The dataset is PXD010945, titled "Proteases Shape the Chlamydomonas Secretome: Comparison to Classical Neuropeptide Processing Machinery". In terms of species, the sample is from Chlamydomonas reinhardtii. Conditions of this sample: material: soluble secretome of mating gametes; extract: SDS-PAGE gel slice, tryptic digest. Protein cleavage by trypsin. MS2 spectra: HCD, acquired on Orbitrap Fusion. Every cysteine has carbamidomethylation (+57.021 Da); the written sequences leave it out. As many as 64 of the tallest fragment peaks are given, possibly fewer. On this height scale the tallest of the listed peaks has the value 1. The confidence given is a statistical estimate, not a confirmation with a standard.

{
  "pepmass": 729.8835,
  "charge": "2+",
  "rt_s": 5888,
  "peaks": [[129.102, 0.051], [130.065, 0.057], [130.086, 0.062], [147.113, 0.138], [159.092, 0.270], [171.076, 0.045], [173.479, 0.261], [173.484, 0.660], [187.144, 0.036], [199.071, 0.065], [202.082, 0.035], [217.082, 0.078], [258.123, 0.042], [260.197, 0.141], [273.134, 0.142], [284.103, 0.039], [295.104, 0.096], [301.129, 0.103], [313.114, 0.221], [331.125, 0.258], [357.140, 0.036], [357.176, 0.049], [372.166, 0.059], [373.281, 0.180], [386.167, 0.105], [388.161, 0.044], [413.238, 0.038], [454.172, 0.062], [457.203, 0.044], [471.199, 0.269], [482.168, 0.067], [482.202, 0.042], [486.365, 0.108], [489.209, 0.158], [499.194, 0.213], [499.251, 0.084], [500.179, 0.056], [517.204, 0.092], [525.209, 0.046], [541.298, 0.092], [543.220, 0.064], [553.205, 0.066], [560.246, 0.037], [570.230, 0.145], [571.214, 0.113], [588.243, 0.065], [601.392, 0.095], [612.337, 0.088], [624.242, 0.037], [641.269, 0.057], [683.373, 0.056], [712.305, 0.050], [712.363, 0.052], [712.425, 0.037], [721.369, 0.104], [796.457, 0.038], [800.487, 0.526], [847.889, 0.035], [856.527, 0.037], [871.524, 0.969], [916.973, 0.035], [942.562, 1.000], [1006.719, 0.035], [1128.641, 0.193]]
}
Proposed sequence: ESNWAAAQDILLK, probability 0.99
Calculated monoisotopic mass: 1457.7514 Da
Share of listed intensity explained: 71%
Order not fixed by the main ion series: E1-S2, A7-Q8
Fragment assignments:
* 942.56 = y9+
* 871.52 = y8+
* 800.49 = y7+
* 159.09 = immonium W
* 331.13 = b3+
* 313.11 = b3-H2O+
* 499.19 = b4-H2O+
* 1128.64 = y10+
* 373.28 = y3+
* 489.21 = a4+
* 570.23 = b5-H2O+
* 273.13 = internal-NW-CO
* 260.20 = y2+
* 147.11 = y1+
* 571.21 = b5-NH3+
* 486.37 = y4+
* 386.17 = internal-AAQD
* 721.37 = precursor-NH3++
* 301.13 = internal-NW
* 601.39 = y5+
* 517.20 = b4+
* 217.08 = b2+
* 199.07 = b2-H2O+
* 588.24 = b5+
* 130.09 = y1-NH3+
* 372.17 = internal-NWA
* 641.27 = b6-H2O+
* 500.18 = b4-NH3+
* 129.10 = y1-H2O+
* 712.31 = b7-H2O+
* 357.18 = internal-QDI
* 388.16 = internal-SNW
* 258.12 = internal-WA
* 712.43 = y6-NH3+
* 560.25 = a5+
* 202.08 = internal-SN